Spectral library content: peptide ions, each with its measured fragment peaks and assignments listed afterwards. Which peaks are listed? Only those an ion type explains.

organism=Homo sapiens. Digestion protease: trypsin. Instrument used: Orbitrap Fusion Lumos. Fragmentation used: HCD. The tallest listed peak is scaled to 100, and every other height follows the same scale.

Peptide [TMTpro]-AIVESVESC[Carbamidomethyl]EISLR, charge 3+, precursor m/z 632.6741
158.092	4 y1-NH3;
173.128	4 int IS-CO;
175.119	24 y1;
201.123	8 int IS;
229.118	8 int VE;
248.070	5 int SC[Carbamidomethyl];
288.203	9 y2;
290.080	8 int C[Carbamidomethyl]E;
298.139	15 int VES-H2O;
305.214	3 intact tag;
316.150	4 int VES;
348.257	6 a1;
358.208	4 y3-NH3;
359.102	4 int ESC[Carbamidomethyl]-H2O;
375.235	35 y3;
376.252	52 b1;
377.112	7 int ESC[Carbamidomethyl];
389.199	3 y6(2+);
461.341	6 a2;
488.319	27 y4;
489.336	100 b2;
506.155	3 int ESC[Carbamidomethyl]E;
560.409	4 a3;
588.404	73 b3;
617.361	25 y5;
689.452	3 a4;
717.447	51 b4;
776.484	3 a5;
777.391	25 y6;
786.468	61 b5-H2O;
804.478	42 b5;
846.413	3 y7-H2O;
864.423	70 y7;
885.536	6 b6-H2O;
903.548	5 b6;
975.455	16 y8-H2O;
993.466	75 y8;
1032.589	4 b7;
1092.534	11 y9;
1179.564	10 y10;
1180.569	11 y10 isotope;
1308.607	4 y11
ID confidence: 99%

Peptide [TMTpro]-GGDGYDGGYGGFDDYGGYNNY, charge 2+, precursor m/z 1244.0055
120.081	15 F immonium;
136.076	100 Y immonium;
278.113	28 y2-H2O;
362.236	15 b1;
393.140	38 y3-NH3;
534.285	60 b3;
591.306	15 b4;
726.374	24 a5;
754.369	24 b5;
869.396	75 b6;
926.418	20 b7;
983.438	54 b8;
1118.507	31 a9;
1146.502	46 b9;
1203.523	21 b10;
1204.526	24 b10 isotope;
1260.547	22 b11
ID confidence: 99%

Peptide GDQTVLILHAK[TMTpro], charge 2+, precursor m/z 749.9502
110.071	5 H immonium;
173.055	5 b2;
244.093	3 int DQ;
251.150	4 int LH;
283.103	3 b3-H2O;
301.114	8 b3;
305.214	5 intact tag;
314.207	4 int TVL;
322.187	3 int LHA;
384.151	32 b4-H2O;
402.161	21 b4;
443.295	7 y5(2+);
451.320	51 y1;
473.235	6 a5;
483.219	37 b5-H2O;
499.837	9 y6(2+);
501.230	17 b5;
522.357	88 y2;
549.372	4 y7(2+);
586.319	3 a6;
596.303	22 b6-H2O;
599.895	3 y8(2+);
614.314	25 b6;
659.416	100 y3;
709.387	10 b7-H2O;
727.397	15 b7;
772.500	77 y4;
840.482	5 b8;
885.584	36 y5;
977.541	8 b9;
998.668	32 y6;
1048.576	7 b10;
1097.735	6 y7;
1198.782	3 y8
ID confidence: 99%

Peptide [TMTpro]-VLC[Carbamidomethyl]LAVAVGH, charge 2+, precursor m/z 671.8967
110.071	29 H immonium;
143.118	3 int AV-CO;
156.077	83 y1;
171.113	4 int AV;
195.088	25 y2-H2O;
213.098	86 y2;
305.214	4 intact tag;
312.167	24 y3;
376.288	9 a1;
383.204	22 y4;
404.283	30 b1;
458.243	4 int LC[Carbamidomethyl]LA;
482.271	4 y5;
517.367	22 b2;
649.401	5 a3;
677.397	65 b3;
762.485	8 a4;
790.481	35 b4;
833.524	3 a5;
861.519	100 b5;
932.596	5 a6;
939.509	3 y9;
960.586	53 b6;
1031.624	48 b7;
1130.694	7 b8
ID confidence: 99%